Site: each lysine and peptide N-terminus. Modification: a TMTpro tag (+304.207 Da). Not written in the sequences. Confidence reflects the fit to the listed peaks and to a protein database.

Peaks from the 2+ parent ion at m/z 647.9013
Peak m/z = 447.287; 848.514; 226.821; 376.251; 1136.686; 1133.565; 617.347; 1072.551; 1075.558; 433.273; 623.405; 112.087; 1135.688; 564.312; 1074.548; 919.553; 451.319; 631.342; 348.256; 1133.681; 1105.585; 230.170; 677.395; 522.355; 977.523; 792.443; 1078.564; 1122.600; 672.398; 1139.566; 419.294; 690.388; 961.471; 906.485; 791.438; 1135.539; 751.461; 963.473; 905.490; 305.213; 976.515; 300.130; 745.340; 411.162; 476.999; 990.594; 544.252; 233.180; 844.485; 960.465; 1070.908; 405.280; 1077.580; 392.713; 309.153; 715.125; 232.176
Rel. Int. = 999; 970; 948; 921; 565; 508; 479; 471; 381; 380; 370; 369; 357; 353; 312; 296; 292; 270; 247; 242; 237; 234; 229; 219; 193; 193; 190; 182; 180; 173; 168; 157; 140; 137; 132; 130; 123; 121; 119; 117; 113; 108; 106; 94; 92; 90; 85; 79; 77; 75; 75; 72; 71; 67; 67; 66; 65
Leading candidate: AAPQTAK
P(correct): 0.99
Mods: only the fixed ones; Formula: C45[13C]14H101N11[15N]4O16; Precursor error: -1.6 ppm; Matched intensity: 34%; Bonds covered: 6 of 6; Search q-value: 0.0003; Observed mass: 1293.788 Da
Marked peaks: intact tag 305.213 | a1 348.256 | b1 376.251 | a2 419.294 | b2 447.287 | y1 451.319 | y2 522.355 | y3 623.405 | b4 672.398 | y4 751.461 | b6 844.485 | y5 848.514 | y6 919.553

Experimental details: Protease used: trypsin. Acquisition instrument: Orbitrap Fusion Lumos.